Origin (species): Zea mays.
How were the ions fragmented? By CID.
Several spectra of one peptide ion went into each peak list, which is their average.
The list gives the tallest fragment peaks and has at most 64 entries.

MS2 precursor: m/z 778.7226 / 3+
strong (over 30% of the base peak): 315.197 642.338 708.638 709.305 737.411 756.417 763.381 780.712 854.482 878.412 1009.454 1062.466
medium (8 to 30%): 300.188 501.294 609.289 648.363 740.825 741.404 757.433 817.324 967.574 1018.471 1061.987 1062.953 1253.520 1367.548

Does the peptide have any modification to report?
None to report.

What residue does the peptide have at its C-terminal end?
K, lysine.

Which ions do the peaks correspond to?
y3	315.197
y5	501.294
y6	648.363
y7	763.381
y8	878.412
y9	1009.454
y11	1253.520
y12	1367.548
y13^2	740.825
b3	300.188
b7	642.338
b9	854.482
b10	967.574
b8-18	737.411

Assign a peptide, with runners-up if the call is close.
VLSPSTGIVLNDEMDDFSVPAK
Probability correct: 99%